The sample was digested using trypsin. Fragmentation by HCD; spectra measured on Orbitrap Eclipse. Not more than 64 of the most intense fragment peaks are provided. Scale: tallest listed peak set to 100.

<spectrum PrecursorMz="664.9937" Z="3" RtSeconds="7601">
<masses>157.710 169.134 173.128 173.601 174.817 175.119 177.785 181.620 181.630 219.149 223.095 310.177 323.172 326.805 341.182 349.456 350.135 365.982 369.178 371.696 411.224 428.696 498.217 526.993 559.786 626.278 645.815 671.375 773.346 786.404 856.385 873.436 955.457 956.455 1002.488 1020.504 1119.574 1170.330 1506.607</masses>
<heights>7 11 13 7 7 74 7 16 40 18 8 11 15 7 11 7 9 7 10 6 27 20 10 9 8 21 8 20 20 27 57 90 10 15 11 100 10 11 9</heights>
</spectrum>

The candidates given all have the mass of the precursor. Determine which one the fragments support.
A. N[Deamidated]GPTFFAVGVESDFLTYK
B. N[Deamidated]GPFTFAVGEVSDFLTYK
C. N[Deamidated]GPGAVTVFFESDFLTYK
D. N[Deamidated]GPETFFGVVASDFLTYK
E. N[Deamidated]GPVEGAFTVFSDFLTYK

N[Deamidated]GPVEGAFTVFSDFLTYK, labeled E. Matched b and y ions by option: 6 for A, 5 for B, 6 for C, 5 for D and 11 for E.

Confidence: 0.98
Marked peaks: y2 310.177; a4 341.182; int. FSD 350.135; b4 369.178; y3 411.224; b5 498.217; b7 626.278; y5 671.375; b8 773.346; y6 786.404; b9-H2O 856.385; y7 873.436; b10-H2O 955.457; y8-H2O 1002.488; y8 1020.504; y9 1119.574